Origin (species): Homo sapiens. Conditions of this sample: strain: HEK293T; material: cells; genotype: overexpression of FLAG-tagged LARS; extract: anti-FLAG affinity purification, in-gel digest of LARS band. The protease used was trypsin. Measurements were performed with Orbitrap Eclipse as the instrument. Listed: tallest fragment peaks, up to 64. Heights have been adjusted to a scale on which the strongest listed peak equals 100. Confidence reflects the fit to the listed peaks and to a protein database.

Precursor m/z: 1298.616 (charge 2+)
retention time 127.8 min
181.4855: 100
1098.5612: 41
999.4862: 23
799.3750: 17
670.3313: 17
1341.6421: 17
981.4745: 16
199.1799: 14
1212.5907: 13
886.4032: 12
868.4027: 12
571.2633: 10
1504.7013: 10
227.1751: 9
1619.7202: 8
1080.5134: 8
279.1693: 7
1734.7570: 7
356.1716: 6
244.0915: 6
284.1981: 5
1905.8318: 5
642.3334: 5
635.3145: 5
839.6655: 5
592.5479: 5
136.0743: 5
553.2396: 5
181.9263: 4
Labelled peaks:
- y2 +LF, 279.1693
- b3 +FAH, 356.1716
- b5 +TN, 571.2633
- b6 +V, 670.3313
- b7 +E, 799.3750
- b8 +S, 886.4032
- b9 +L, 999.4862
- b10 +V, 1098.5612
- b11 +N, 1212.5907
- b12 +E, 1341.6421
- b13 +Y, 1504.7013
- b14 +D, 1619.7202
- b15 +D, 1734.7570
- b17 +NG, 1905.8318
- b8-H2O, 868.4027
- b9-H2O, 981.4745
- a6, 642.3334
- internal II-CO, 199.1799
- internal II, 227.1751
- internal NE, 244.0915
- internal GII, 284.1981
- Y immonium, 136.0743
Likeliest peptide: FAHTNVESLVNEYDDNGEGIILF (almost certain, 99%)
Theoretical neutral mass: 2595.2129 Da; Bond coverage: 14 of 22; Observed mass: 2595.217 Da; Termini: one end was not made by the enzyme; Order taken from the database: F1-H3, T4-N5, N16-G17, E18-I21, L22-F23